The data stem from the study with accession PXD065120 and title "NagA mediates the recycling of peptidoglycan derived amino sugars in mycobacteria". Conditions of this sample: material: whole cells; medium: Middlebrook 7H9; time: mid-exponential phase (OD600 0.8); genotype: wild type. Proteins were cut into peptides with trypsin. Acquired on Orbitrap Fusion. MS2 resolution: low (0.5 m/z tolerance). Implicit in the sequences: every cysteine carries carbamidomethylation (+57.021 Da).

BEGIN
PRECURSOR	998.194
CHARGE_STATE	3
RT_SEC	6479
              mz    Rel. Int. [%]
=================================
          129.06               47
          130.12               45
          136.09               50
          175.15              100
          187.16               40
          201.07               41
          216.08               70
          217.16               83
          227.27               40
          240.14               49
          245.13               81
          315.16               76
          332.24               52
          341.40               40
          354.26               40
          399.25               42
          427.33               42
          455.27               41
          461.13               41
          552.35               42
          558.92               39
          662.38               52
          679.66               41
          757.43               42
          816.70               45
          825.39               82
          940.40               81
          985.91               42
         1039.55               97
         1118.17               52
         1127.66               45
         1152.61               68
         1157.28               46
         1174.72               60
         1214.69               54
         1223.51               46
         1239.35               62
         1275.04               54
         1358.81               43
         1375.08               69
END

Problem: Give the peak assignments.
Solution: 175.15 (y1); 662.38 (y6); 825.39 (y7); 940.40 (y8); 1039.55 (y9); 1152.61 (y10); 1118.17 (y19 2+); 1174.72 (y20 2+); 1239.35 (y21 2+); 1275.04 (y22 2+); 1375.08 (y24 2+); 245.13 (b2); 332.24 (b3); 558.92 (b10 2+); 1358.81 (b12); 217.16 (a2); 136.09 (immonium Y)

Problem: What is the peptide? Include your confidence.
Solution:
1) MLSLAEISDRLEIQQLLVDYSTAIDR (prob. 99%)

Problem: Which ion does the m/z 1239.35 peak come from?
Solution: Ion: y21 2+. m/z: 1239.35. Corresponds to the last 21 residues (EISDRLEIQQLLVDYSTAIDR), charge 2+.

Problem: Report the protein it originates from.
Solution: SnoaL-like domain-containing protein (MSMEI_2373, I7G6J1), residues 6 to 31 (shared; other genes: 1).

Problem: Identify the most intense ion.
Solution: m/z 175.15 is assigned as y1, that is, the last residue (R), charge 1+.

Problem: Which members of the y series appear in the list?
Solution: y1, y6, y7, y8, y9, y10, y19, y20, y21, y22 and y24.